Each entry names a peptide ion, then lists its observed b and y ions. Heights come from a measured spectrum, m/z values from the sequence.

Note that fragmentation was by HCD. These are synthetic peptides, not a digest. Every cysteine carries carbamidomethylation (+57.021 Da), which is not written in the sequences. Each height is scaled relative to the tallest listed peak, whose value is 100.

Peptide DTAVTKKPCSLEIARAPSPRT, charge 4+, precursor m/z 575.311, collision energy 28
120.0655 4 y1
217.0819 22 b2
288.1190 16 b3
387.1874 7 b4
428.2434 1 y8++
484.7854 5 y9++
488.2351 2 b5
518.9401 14 y14+++
549.3067 9 y10++
557.3042 4 y5
557.6346 3 b15+++
561.6384 16 y15+++
581.3137 2 b16+++
604.3367 16 y16+++
605.8488 5 y11++
628.3413 2 y6
638.0193 100 y17+++
649.3647 7 y12++
671.0421 74 y18+++
694.7211 95 y19+++
728.4037 2 y20+++
729.3801 3 y13++
744.4250 2 b7
777.9065 41 y14++
841.9540 8 y15++
956.5253 1 y17++

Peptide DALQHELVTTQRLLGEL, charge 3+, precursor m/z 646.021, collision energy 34
132.1019 100 y1
187.0713 72 b2
261.1445 3 y2
300.1554 38 b3
318.1660 13 y3
347.6614 5 b6++
404.2034 4 b7++
428.2140 7 b4
431.2500 5 y4
504.2614 7 b9++
565.2729 26 b5
694.3155 65 b6
696.8651 51 b12++
700.4352 18 y6
753.4072 37 b13++
754.9252 4 y13++
807.3995 72 b7
809.9492 31 b14++
828.4938 28 y7
838.4600 23 b15++
902.9813 32 b16++
906.4680 34 b8
929.5414 30 y8
1007.5156 3 b9
1030.5891 40 y9
1129.6576 5 y10

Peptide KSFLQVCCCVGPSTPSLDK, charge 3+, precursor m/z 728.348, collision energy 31
147.1128 17 y1
216.1343 6 b2
262.1397 7 y2
352.2105 5 b6++
375.2238 3 y3
422.7242 23 y8++
432.2258 9 b7++
451.2349 9 y9++
462.2558 3 y4
476.2867 10 b4
512.2411 6 b8++
559.3086 53 y5
604.3453 15 b5
660.3563 19 y6
703.4138 26 b6
747.3883 16 y7
844.4411 47 y8
863.4444 16 b7
901.4625 100 y9
961.4521 4 b17++
1000.5309 16 y10
1023.4750 11 b8
1160.5616 4 y11
1183.5057 9 b9
1282.5741 7 b10
1320.5923 3 y12
1339.5956 6 b11

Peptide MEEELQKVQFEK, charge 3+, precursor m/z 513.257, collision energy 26
147.1128 6 y1
261.0904 23 b2
276.1554 3 y2
325.6790 1 y5++
389.7265 3 y6++
390.1329 3 b3
423.2238 5 y3
453.7558 2 y7++
494.2444 1 b8++
510.2979 11 y8++
519.1755 3 b4
551.2824 7 y4
558.2737 1 b9++
574.8192 14 y9++
632.2596 1 b5
639.3405 78 y10++
650.3508 9 y5
703.8618 100 y11++
760.3182 1 b6
778.4457 7 y6
906.5043 4 y7
987.4816 1 b8
1019.5884 2 y8
1115.5402 1 b9
1148.6310 1 y9
1262.6085 1 b10

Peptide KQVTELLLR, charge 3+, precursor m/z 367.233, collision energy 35
175.1190 68 y1
201.1472 3 y3++
257.1608 8 b2
288.2030 85 y2
356.2292 16 b3
401.2871 100 y3
457.2769 10 b4
463.2895 4 b8++
514.3712 35 y4
586.3195 21 b5
643.4138 7 y5
699.4036 4 b6

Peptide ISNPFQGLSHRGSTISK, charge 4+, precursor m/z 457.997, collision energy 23
147.1128 2 y1
201.1234 24 b2
234.1448 3 y2
315.1663 6 b3
324.8456 1 y9+++
362.5403 1 y10+++
374.7192 1 y7++
381.5474 3 y11+++
412.2191 14 b4
413.2194 3 b11+++
424.2336 3 y12+++
443.2487 4 y8++
473.2564 5 y13+++
486.7647 20 y9++
505.6073 100 y14+++
532.6145 4 b15+++
541.2749 1 b10++
543.3067 45 y10++
559.2875 7 b5
561.6251 1 b16+++
571.8174 79 y11++
572.6323 39 y16+++
635.8467 54 y12++
709.3810 14 y13++
741.8760 1 b14++
744.3675 2 b7
757.9073 42 y14++

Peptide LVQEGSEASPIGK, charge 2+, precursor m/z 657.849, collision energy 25
147.1128 6 y1
204.1343 27 y2
213.1598 46 b2
317.2183 3 y3
341.2183 39 b3
394.7111 1 y8++
414.2711 39 y4
423.2218 2 y9++
470.2609 18 b4
501.3031 24 y5
527.2824 4 b5
551.7724 100 y11++
572.3402 22 y6
601.3066 15 y12++
614.3144 4 b6
701.3828 13 y7
743.3570 5 b7
788.4149 15 y8
814.3941 4 b8
845.4363 59 y9
901.4261 6 b9
974.4789 50 y10
1102.5375 35 y11
1111.5630 3 b11
1201.6060 2 y12

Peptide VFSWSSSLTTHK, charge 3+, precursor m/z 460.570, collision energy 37
147.1128 15 y1
247.1441 17 b2
284.1717 83 y2
334.1761 5 b3
343.6952 2 y6++
385.2194 49 y3
387.2112 3 y7++
430.7273 3 y8++
486.2671 57 y4
599.3511 26 y5
686.3832 38 y6
773.4152 43 y7
860.4472 100 y8
1046.5265 9 y9
1133.5586 4 y10

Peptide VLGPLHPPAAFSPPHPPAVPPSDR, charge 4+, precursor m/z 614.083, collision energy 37
175.1190 30 y1
213.1598 23 b2
286.1454 7 y5++
290.1459 5 y2
419.7245 19 y8++
468.2509 63 y9++
474.2307 10 y4
536.7803 11 y10++
571.2834 91 y5
612.9846 9 y18+++
633.8331 36 y12++
670.3519 13 y6
677.3491 6 y13++
741.3890 21 y7
747.7236 5 y22+++
786.4019 7 y15++
838.4418 44 y8
870.4468 15 y17++
918.9732 58 y18++
935.4945 100 y9
1072.5535 9 y10
1169.6062 16 y11
1266.6589 24 y12
1353.6909 9 y13

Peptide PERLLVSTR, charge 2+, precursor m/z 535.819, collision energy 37
175.1190 94 y1
227.1026 23 b2
248.6475 1 b4++
276.1666 13 y2
305.1896 11 b5++
354.7238 4 b6++
363.1987 25 y3
383.2037 36 b3
398.2398 2 b7++
422.7718 100 y7++
462.2671 36 y4
487.2931 17 y8++
496.2878 12 b4
575.3511 55 y5
609.3719 38 b5
688.4352 78 y6
708.4403 34 b6
795.4723 20 b7
896.5200 12 b8

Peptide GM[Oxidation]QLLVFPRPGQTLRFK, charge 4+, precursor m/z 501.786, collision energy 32
147.1128 3 y1
205.0641 15 b2
294.1812 1 y2
332.7107 1 y5++
333.1227 9 b3
400.5718 6 y10+++
446.2068 4 b4
449.5946 12 y11+++
473.7771 1 y8++
482.6174 2 y12+++
520.3121 2 y13+++
551.8276 2 y9++
558.0068 1 y14+++
559.2908 2 b5
563.3664 3 y4
600.3540 100 y10++
658.3593 2 b6
664.4141 4 y5
670.8608 1 b12++
673.8882 96 y11++
723.4224 62 y12++
779.9645 36 y13++
836.5065 4 y14++
946.5469 4 y8

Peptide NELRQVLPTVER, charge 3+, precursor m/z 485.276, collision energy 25
175.1190 2 y1
244.0928 4 b2
301.1689 28 y5++
304.1616 1 y2
321.1719 9 b5++
357.1768 1 b3
357.7109 3 y6++
370.7061 15 b6++
403.2299 3 y3
427.2481 4 b7++
475.7745 1 b8++
504.2776 7 y4
513.2780 1 b4
549.3250 2 y9++
601.3304 100 y5
605.8669 12 y10++
641.3365 11 b5
670.3882 2 y11++
714.4145 4 y6
740.4050 34 b6
813.4828 1 y7
853.4890 13 b7

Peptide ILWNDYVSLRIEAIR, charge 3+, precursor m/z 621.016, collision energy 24
175.1190 1 y1
227.1754 16 b2
359.2401 1 y3
413.2547 2 b3
435.7796 1 y7++
479.2956 3 y8++
527.2977 1 b4
528.8298 3 y9++
601.3668 1 y5
610.3615 7 y10++
642.3246 1 b5
667.8750 8 y11++
724.8964 24 y12++
817.9361 100 y13++
874.4781 16 y14++